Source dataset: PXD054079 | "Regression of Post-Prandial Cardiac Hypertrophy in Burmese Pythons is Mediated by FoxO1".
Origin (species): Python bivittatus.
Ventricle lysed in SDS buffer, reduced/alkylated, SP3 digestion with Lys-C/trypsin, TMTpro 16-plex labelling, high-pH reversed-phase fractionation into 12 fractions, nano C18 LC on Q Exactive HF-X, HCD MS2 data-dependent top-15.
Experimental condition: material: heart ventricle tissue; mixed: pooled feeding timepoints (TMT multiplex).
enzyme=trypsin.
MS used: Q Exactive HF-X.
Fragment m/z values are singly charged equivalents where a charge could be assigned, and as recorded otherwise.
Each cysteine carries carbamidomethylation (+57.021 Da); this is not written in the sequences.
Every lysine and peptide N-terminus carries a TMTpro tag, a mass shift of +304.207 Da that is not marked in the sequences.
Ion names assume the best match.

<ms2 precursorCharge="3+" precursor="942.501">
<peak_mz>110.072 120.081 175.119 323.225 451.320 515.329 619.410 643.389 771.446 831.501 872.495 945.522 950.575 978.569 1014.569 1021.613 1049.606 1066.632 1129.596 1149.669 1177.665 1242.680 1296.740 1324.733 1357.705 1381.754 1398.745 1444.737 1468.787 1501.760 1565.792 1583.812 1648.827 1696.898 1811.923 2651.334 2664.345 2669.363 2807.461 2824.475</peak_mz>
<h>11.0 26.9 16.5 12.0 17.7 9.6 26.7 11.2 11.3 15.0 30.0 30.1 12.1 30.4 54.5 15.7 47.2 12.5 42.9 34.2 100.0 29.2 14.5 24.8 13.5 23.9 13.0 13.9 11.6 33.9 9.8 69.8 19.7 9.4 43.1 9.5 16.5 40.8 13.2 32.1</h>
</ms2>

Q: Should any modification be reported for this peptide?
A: No, there is none to report.

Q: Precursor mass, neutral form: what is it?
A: 2824.481 Da. Working: subtract the proton mass 1.00728 from the m/z, then multiply by 3.

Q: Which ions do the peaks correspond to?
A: 175.119 y1+ +R, 515.329 y4+ +LLN, 643.389 y5+ +Q, 771.446 y6+ +Q, 872.495 y7+ +T, 1014.569 y9+ +AA, 1129.596 y10+ +D, 1242.680 y11+ +L, 1357.705 y12+ +D, 1444.737 y13+ +S, 1501.760 y14+ +G, 1648.827 y15+ +F, 831.501 b5+, 978.569 b6+ +F, 1049.606 b7+ +A, 1177.665 b8+ +Q, 1324.733 b9+ +F, 1381.754 b10+ +G, 1468.787 b11+ +S, 1583.812 b12+ +D, 1696.898 b13+ +L, 1811.923 b14+ +D, 1565.792 b12-H2O+, 950.575 a6+, 1021.613 a7+, 1149.669 a8+, 1296.740 a9+, 120.081 immonium F

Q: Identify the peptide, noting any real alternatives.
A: REVAAFAQFGSDLDAATQQLLNR - confident, 99%